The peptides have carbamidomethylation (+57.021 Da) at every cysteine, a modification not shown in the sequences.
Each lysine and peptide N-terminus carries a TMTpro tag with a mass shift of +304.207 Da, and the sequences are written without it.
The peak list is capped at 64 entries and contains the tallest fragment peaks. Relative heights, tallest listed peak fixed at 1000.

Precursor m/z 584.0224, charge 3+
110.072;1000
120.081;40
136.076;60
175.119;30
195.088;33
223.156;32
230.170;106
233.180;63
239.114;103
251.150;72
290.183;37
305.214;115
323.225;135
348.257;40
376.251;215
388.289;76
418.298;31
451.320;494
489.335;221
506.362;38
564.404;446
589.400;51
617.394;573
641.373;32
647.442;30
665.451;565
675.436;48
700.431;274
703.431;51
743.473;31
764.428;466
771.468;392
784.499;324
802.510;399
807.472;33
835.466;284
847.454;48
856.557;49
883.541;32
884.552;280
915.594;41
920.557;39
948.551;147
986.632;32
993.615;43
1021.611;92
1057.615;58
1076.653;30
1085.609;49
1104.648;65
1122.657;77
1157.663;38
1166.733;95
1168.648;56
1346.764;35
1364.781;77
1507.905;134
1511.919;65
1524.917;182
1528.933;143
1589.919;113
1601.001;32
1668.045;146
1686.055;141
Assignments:
m/z 110.072: imm H
m/z 223.156: int(LH-CO)
m/z 239.114: int(HT)
m/z 251.150: int(LH)
m/z 305.214: whole tag
m/z 348.257: a1
m/z 376.251: b1
m/z 451.320: y1
m/z 489.335: b2
m/z 564.404: y2
m/z 589.400: a3
m/z 617.394: b3
m/z 641.373: b9-H2O^2+
m/z 647.442: y3-H2O
m/z 665.451: y3
m/z 700.431: b4-CH4SO
m/z 764.428: b4
m/z 771.468: b5-CH4SO
m/z 784.499: y4-H2O
m/z 802.510: y4
m/z 807.472: a5
m/z 835.466: b5
m/z 884.552: b6-CH4SO
m/z 915.594: y5
m/z 920.557: a6
m/z 948.551: b6
m/z 986.632: y6
m/z 1021.611: b7-CH4SO
m/z 1057.615: a7
m/z 1085.609: b7
m/z 1122.657: b8-CH4SO
m/z 1168.648: b8-H2O
Ranking: {"ALQM(ox)ALHTLK": "99%"}
Modifications: oxidation on M4; Monoisotopic mass: 1749.0468 Da; Mass error: -0.8 ppm; Bonds covered: 9 of 9; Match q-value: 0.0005; Source protein: Spermatogenesis-associated protein 20 (SPATA20, A0A9F2KVE3); Position in protein: 289-298; Organism: Python bivittatus; Observed mass: 1749.045 Da

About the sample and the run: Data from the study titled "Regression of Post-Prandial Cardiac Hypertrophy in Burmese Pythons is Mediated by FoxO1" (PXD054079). The origin of the sample is Python bivittatus. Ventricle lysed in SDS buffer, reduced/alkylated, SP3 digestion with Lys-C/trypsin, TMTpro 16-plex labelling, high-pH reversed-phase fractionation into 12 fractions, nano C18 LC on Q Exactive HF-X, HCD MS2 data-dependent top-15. Recorded for this sample: material: heart ventricle tissue; mixed: pooled feeding timepoints (TMT multiplex). Protein cleavage by trypsin. The instrument in this experiment was Q Exactive HF-X. Note that fragments of known charge are reported as if singly charged.